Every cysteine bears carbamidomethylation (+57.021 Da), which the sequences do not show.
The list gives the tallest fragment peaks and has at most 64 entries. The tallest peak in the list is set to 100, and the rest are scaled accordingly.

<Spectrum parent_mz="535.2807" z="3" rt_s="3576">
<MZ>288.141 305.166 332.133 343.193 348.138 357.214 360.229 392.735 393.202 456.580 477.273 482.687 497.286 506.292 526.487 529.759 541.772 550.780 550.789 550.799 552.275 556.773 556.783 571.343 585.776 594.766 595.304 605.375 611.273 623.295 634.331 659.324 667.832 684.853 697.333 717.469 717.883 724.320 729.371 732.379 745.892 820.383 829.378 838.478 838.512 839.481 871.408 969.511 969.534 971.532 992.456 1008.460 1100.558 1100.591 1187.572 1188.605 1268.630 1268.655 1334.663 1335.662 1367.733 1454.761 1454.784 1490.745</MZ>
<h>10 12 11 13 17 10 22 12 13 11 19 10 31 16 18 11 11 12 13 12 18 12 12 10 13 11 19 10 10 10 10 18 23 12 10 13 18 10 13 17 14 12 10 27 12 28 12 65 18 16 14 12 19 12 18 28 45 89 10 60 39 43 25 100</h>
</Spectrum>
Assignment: IGVFSMMDLLHNVK, probability 99%
Modified residues: none
Theoretical neutral mass: 1602.8262 Da
Precursor mass error: -3.7 ppm
Explained intensity: 34%
Bonds covered: 9 of 13
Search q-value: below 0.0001
Precursor neutral mass: 1602.820 Da
Ions assigned: 1490.745 [y13], 969.511 [y8], 497.286 [y4], 839.481 [y7 iso1], 838.478 [y7], 667.832 [y11 2+], 360.229 [y3], 1100.558 [y9], 1187.572 [y10], 659.324 [y11-NH3 2+], 745.892 [y13 2+], 343.193 [y3-NH3], 585.776 [y10-NH3 2+], 729.371 [b13 2+], 550.780 [y9 2+], 541.772 [y9-H2O 2+], 1334.663 [y11]

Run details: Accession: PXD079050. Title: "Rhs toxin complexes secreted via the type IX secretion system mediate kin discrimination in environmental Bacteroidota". Species of origin: Chryseobacterium nematophagum. Conditions of this sample: material: culture supernatant (secreted proteins); time: overnight culture; extract: TCA precipitation. For digestion, trypsin was used. Acquisition instrument: timsTOF HT.